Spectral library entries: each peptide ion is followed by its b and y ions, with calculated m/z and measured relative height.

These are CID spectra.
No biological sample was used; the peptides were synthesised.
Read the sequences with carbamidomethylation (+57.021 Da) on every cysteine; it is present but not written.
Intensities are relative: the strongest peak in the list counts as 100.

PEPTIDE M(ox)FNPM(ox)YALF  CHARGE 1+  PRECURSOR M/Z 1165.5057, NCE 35
409.154 <1%> (b3+)
653.242 <3%> (b5+)
757.359 <28%> (y6+)
816.305 <15%> (b6+)
871.402 <7%> (y7+)
887.343 <38%> (b7+)
1000.427 <100%> (b8+)

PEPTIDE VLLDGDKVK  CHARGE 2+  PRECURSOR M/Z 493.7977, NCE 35
147.113 <4%> (y1+)
213.160 <37%> (b2+)
246.181 <5%> (y2+)
326.244 <7%> (b3+)
331.179 <2%> (y6++)
371.211 <2%> (b7++)
374.276 <18%> (y3+)
387.721 <47%> (y7++)
420.745 <4%> (b8++)
441.271 <16%> (b4+)
444.263 <38%> (y8++)
546.325 <26%> (y5+)
613.319 <12%> (b6+)
661.352 <43%> (y6+)
741.414 <5%> (b7+)
774.436 <100%> (y7+)
840.483 <16%> (b8+)
887.520 <4%> (y8+)

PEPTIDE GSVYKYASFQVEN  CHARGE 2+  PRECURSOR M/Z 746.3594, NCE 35
244.129 <8%> (b3+)
262.103 <5%> (y2+)
361.172 <11%> (y3+)
407.193 <5%> (b4+)
489.230 <32%> (y4+)
535.287 <8%> (b5+)
543.267 <3%> (y9++)
566.277 <14%> (b10++)
615.811 <16%> (b11++)
624.798 <11%> (y10++)
636.299 <16%> (y5+)
674.333 <8%> (y11++)
680.333 <100%> (b12++)
698.351 <11%> (b6+)
717.849 <5%> (y12++)
723.331 <35%> (y6+)
769.388 <51%> (b7+)
794.368 <5%> (y7+)
856.420 <22%> (b8+)
957.431 <11%> (y8+)
1003.488 <54%> (b9+)
1085.526 <11%> (y9+)
1131.547 <24%> (b10+)
1230.615 <32%> (b11+)
1248.589 <5%> (y10+)
1359.658 <5%> (b12+)

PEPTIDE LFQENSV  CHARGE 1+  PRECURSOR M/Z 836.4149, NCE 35
261.160 <2%> (b2+)
319.161 <1%> (y3+)
389.218 <18%> (b3+)
448.204 <5%> (y4+)
518.261 <35%> (b4+)
576.262 <37%> (y5+)
632.304 <55%> (b5+)
719.336 <100%> (b6+)
723.331 <3%> (y6+)

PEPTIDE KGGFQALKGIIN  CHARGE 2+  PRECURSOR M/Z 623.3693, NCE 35
246.145 <17%> (y2+)
359.229 <4%> (y3+)
390.214 <11%> (b4+)
416.250 <6%> (y4+)
428.766 <6%> (y8++)
444.259 <11%> (b9++)
500.801 <53%> (b10++)
502.300 <6%> (y9++)
518.272 <100%> (b5+)
544.345 <36%> (y5+)
557.343 <85%> (b11++)
559.322 <6%> (y11++)
589.309 <23%> (b6+)
657.429 <13%> (y6+)
702.393 <81%> (b7+)
728.466 <21%> (y7+)
830.488 <43%> (b8+)
856.525 <11%> (y8+)
887.510 <6%> (b9+)
1000.594 <49%> (b10+)
1003.594 <4%> (y9+)
1060.615 <4%> (y10+)
1113.678 <6%> (b11+)
1117.636 <21%> (y11+)

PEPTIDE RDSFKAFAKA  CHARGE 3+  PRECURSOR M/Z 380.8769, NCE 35
218.150 <11%> (y2+)
218.631 <15%> (y4++)
253.622 <3%> (b4++)
254.150 <13%> (y5++)
272.135 <39%> (b2+)
289.187 <23%> (y3+)
318.197 <13%> (y6++)
353.188 <42%> (b6++)
359.167 <35%> (b3+)
391.732 <3%> (y7++)
426.722 <29%> (b7++)
435.248 <45%> (y8++)
436.255 <52%> (y4+)
462.240 <31%> (b8++)
492.761 <2%> (y9++)
506.236 <94%> (b4+)
507.293 <100%> (y5+)
526.288 <48%> (b9++)
634.331 <32%> (b5+)
635.388 <16%> (y6+)
705.368 <11%> (b6+)
923.473 <3%> (b8+)

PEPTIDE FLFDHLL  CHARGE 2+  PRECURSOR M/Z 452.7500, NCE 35
261.160 <35%> (b2+)
379.216 <1%> (y6++)
382.245 <2%> (y3+)
387.203 <2%> (b6++)
408.228 <3%> (b3+)
497.272 <7%> (y4+)
644.340 <100%> (y5+)
757.424 <4%> (y6+)
773.398 <4%> (b6+)

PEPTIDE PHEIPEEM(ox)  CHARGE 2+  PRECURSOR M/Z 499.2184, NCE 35
166.053 <6%> (y1+)
235.119 <6%> (b2+)
295.096 <4%> (y2+)
364.162 <5%> (b3+)
416.695 <2%> (b7++)
424.138 <3%> (y3+)
450.692 <3%> (y7++)
477.246 <100%> (b4+)
521.191 <100%> (y4+)
574.298 <3%> (b5+)
634.275 <3%> (y5+)
703.341 <11%> (b6+)
832.384 <20%> (b7+)

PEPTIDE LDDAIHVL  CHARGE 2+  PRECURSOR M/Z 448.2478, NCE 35
132.102 <4%> (y1+)
229.118 <45%> (b2+)
231.170 <9%> (y2+)
334.192 <1%> (y6++)
344.145 <14%> (b3+)
368.229 <53%> (y3+)
382.701 <36%> (b7++)
391.706 <31%> (y7++)
415.182 <21%> (b4+)
481.313 <27%> (y4+)
528.266 <12%> (b5+)
552.350 <18%> (y5+)
665.325 <10%> (b6+)
667.377 <100%> (y6+)
764.394 <17%> (b7+)
782.404 <30%> (y7+)

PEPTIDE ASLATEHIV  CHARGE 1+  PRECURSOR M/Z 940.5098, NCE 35
368.229 <6%> (y3+)
497.272 <2%> (y4+)
598.320 <2%> (y5+)
669.357 <2%> (y6+)
710.347 <36%> (b7+)
782.441 <3%> (y7+)
823.431 <100%> (b8+)

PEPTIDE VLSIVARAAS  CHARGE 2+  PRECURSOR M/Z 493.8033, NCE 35
213.160 <25%> (b2+)
405.763 <12%> (b8++)
413.276 <38%> (b4+)
441.282 <100%> (b9++)
475.262 <50%> (y5+)
574.331 <25%> (y6+)
774.447 <50%> (y8+)
881.557 <12%> (b9+)